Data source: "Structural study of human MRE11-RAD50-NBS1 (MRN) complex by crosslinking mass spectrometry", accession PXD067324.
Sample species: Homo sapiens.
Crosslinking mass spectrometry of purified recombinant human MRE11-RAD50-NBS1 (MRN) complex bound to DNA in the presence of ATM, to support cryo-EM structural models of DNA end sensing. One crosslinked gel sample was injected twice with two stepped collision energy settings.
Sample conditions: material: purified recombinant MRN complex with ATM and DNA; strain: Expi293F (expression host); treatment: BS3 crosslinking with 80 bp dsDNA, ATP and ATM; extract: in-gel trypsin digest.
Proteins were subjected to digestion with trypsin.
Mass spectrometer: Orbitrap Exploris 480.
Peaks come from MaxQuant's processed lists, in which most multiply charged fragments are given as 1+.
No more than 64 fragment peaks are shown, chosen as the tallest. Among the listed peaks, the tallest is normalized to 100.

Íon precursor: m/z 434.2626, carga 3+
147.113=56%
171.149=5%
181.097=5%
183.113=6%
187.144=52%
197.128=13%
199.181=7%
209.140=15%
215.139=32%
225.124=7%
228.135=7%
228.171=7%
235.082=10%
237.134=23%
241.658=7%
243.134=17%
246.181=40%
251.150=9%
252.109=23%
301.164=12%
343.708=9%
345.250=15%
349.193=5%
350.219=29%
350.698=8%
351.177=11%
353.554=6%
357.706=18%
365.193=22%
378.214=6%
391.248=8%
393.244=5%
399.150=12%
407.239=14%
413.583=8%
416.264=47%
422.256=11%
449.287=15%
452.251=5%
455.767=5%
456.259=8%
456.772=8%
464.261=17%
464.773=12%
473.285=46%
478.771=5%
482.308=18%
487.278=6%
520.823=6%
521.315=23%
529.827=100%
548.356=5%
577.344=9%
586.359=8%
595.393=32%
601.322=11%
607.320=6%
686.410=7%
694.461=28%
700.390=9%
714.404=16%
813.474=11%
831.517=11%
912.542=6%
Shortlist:
1. (+27.99)-TILNHVLHVVK (85%)
2. none of these (15%)
Molecular formula: C60H101N17O15 | Calculated mass: 1299.7663 Da | Precursor mass error: -0.3 ppm | Intensity explained: 69% | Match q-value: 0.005 | Measured neutral mass: 1299.766 Da
Assignments: [(147.113, "y1"), (246.181, "y2"), (345.250, "y3"), (482.308, "y4"), (241.658, "y4++"), (595.393, "y5"), (694.461, "y6"), (831.517, "y7"), (416.264, "y7++"), (473.285, "y8++"), (529.827, "y9++"), (353.554, "y9+++"), (391.248, "y10+++"), (243.134, "b2"), (607.320, "b5"), (478.771, "b8++"), (228.171, "y2-H2O"), (464.773, "y8-NH3++"), (521.315, "y9-NH3++"), (225.124, "b2-H2O"), (452.251, "b4-H2O"), (215.139, "a2"), (209.140, "internal HV-CO"), (228.135, "internal LN"), (237.134, "internal HV"), (251.150, "internal LH"), (252.109, "internal NH"), (350.219, "internal HVL"), (351.177, "internal NHV"), (365.193, "internal LNH"), (449.287, "internal VLHV"), (464.261, "internal LNHV"), (487.278, "internal HVLH")]